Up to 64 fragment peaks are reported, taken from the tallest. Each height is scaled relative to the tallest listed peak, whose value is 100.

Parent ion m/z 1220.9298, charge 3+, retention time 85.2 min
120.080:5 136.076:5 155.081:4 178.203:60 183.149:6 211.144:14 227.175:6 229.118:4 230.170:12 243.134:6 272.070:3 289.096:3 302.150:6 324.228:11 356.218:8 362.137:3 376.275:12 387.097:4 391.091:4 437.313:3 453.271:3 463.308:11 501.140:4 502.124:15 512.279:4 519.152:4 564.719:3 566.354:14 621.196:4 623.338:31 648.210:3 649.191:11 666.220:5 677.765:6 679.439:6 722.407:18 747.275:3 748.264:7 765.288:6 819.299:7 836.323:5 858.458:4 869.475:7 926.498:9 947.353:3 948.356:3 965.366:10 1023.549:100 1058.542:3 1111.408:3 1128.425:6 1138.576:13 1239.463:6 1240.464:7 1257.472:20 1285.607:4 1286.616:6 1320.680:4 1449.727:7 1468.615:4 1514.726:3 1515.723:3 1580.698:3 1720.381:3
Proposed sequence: QC(+57.02)DDFVAEYEPLLLEILVEVM(+15.99)DPGFVC(+57.02)SK(+229.16) (99%)
Modifications: carbamidomethylation on C2, oxidation on M21, carbamidomethylation on C27 and a TMT 6/10/11-plex tag on K29; Precursor mass error: +0.6 ppm; Matched intensity: 84%; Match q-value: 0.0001; Order not shown by the fragments: Q1-C2, P11-L13, L14-V20
Fragment matches:
ion	m/z
y(1)	376.275
y(2)	463.308
y(3)	623.338
y(4)	722.407
y(5)	869.475
y(6)	926.498
y(7)	1023.549
y(7)++	512.279
y(8)	1138.576
y(9)	1285.607
b(2)	289.096
b(4)	519.152
b(5)	666.220
b(6)	765.288
b(7)	836.323
b(8)	965.366
b(9)	1128.425
b(10)	1257.472
b(13)	1580.698
y(10)-CH4SO	1320.680
y(11)-CH4SO	1449.727
b(2)-NH3	272.070
b(3)-NH3	387.097
b(4)-H2O	501.140
b(4)-NH3	502.124
b(5)-H2O	648.210
b(5)-NH3	649.191
b(6)-H2O	747.275
b(6)-NH3	748.264
b(7)-NH3	819.299
b(8)-H2O	947.353
b(9)-NH3	1111.408
b(10)-H2O	1239.463
internal PG	155.081
internal PL-CO	183.149
internal PL	211.144
internal LL	227.175
internal VE	229.118
internal LE	243.134
internal PGF	302.150
internal PLL	324.228
internal LLE	356.218
internal VM(+15.99)D	362.137
internal C(+57.02)DD	391.091
internal PLLL	437.313
internal EPLL	453.271
internal PLLLE	566.354
internal PLLLEI	679.439
imm(F)	120.080
imm(Y)	136.076
whole tag	230.170
b(8)-H2O M+1	948.356
b(10)-H2O M+1	1240.464
y(9) M+1	1286.616

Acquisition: Sample species: Mus musculus. Peptides were produced with trypsin as the protease. Precursors were fragmented using HCD; instrument: Orbitrap Fusion Lumos.